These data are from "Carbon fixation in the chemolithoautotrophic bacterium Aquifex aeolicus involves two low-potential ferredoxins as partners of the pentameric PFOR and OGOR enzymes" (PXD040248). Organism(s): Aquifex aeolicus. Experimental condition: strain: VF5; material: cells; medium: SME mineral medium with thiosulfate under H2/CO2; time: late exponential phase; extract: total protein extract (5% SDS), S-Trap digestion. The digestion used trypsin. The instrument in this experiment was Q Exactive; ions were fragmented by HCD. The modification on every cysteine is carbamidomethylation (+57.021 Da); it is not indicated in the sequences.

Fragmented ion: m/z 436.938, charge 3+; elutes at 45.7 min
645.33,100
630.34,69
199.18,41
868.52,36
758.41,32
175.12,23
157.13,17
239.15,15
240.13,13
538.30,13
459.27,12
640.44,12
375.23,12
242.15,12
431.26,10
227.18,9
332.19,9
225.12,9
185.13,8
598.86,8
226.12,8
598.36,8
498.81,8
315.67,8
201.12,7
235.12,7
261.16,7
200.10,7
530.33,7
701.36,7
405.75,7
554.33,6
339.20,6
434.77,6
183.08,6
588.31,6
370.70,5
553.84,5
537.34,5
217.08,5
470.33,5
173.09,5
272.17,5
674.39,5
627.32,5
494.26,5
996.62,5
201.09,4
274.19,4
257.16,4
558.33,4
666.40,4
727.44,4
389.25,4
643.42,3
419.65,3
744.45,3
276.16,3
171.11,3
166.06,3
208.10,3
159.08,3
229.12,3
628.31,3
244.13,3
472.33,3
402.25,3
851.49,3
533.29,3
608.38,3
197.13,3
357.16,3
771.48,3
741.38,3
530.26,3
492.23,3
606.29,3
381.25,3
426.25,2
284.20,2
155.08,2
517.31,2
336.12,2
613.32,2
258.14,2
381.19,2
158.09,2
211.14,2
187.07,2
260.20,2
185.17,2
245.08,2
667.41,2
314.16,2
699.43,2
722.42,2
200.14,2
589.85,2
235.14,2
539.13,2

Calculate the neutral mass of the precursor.
1307.792 Da = 3 × (m/z − 1.00728).

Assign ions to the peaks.
868.52 [y8]; 157.13 [a2]; 431.26 [y4]; 332.19 [y3]; 185.13 [b2]; 598.86 [y11++ 13C]; 598.36 [y11++]; 498.81 [y9++]; 261.16 [y2]; 530.33 [y5]; 554.33 [y10-NH3++]; 434.77 [y8++]; 996.62 [y9]; 666.40 [b6]; 643.42 [y6]; 244.13 [y2-NH3]; 851.49 [y8-NH3]; 771.48 [y7]; 426.25 [y8-NH3++]; 589.85 [y11-NH3++]

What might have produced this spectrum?
#1 LAQKPQIVVANK | 99%
Looks chimeric with: IQPMQVR, charge 2, m/z 436.24; its peaks: 175.12 [y1]; 242.15 [b2]; 274.19 [y2]; 339.20 [b3]; 402.25 [y3]; 533.29 [y4]; 630.34 [y5]